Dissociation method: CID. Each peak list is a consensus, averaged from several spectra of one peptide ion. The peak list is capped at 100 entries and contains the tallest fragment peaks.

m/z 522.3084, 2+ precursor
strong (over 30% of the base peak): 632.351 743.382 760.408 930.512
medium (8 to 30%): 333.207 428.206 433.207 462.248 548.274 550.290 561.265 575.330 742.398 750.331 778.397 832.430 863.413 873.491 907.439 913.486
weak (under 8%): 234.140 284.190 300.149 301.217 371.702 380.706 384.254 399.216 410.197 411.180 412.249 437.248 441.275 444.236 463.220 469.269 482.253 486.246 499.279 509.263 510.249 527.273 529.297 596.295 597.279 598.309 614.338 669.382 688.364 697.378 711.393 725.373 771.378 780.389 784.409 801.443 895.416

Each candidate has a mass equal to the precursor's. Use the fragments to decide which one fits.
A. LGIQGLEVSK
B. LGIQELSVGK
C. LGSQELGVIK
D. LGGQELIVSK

Option A, LGIQGLEVSK. Per candidate, the matched b and y ions number 14 for A, 8 for B, 4 for C and 7 for D.

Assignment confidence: 99%
Ions assigned: 234.14 is y2 +SK, 333.21 is y3 +V, 462.25 is y4 +E, 575.33 is y5 +L, 632.35 is y6 +G, 760.41 is y7 +Q, 380.71 is y7^2, 873.49 is y8 +I, 437.25 is y8^2, 930.51 is y9 +G, 284.19 is b3 +LGI, 412.25 is b4 +Q, 469.27 is b5 +G, 711.39 is b7 +LE, 444.24 is y4-H2O, 614.34 is y6-H2O, 742.40 is y7-H2O, 743.38 is y7-NH3, 371.70 is y7-H2O^2, 913.49 is y9-NH3, 384.25 is a4, 441.28 is a5, 300.15 is GLE internal, 399.22 is GLEV internal, 428.21 is QGLE internal